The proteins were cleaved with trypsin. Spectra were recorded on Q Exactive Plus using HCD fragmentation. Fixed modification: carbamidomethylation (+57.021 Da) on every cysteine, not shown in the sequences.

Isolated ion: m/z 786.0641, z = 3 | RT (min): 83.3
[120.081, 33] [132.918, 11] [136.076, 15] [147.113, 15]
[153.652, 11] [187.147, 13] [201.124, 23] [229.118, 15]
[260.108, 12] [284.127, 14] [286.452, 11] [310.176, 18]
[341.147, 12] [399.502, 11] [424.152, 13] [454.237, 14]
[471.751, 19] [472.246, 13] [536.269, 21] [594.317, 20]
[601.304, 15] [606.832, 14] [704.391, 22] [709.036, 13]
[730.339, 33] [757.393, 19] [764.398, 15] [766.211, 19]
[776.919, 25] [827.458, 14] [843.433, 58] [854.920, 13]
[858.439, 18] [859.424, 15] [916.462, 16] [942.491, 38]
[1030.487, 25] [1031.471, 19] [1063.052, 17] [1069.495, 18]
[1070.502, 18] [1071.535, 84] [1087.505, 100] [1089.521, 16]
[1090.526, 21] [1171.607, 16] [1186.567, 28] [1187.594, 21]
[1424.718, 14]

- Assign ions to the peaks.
  147.11 = y1 +K, 310.18 = y2 +Y, 594.32 = y5 +GQV, 757.39 = y6 +Y, 858.44 = y7 +T, 1030.49 = y9 +N[Deamidated]G, 1087.51 = y10 +G, 1186.57 = y11 +V, 284.13 = b3 +DPA, 341.15 = b4 +G, 454.24 = b5 +I, 601.30 = b6 +F, 730.34 = b7 +E, 843.43 = b8 +L, 942.49 = b9 +V, 1071.54 = b10 +E, 1069.50 = y10-H2O, 1424.72 = b14-NH3, 201.12 = VE-CO internal, 229.12 = VE internal, 120.08 = imm. F, 136.08 = imm. Y, 1070.50 = y10-H2O iso1

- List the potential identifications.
  1) DPAGIFELVEVVGN[Deamidated]GTYGQVYK (confidence 0.95)

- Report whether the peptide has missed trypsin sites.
  None were missed.

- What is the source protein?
  Misshapen-like kinase 1 (MINK1, Q8N4C8), residues 20 to 41 (not unique: other genes encoding it, 1).

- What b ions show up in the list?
  b3, b4, b5, b6, b7, b8, b9 and b10.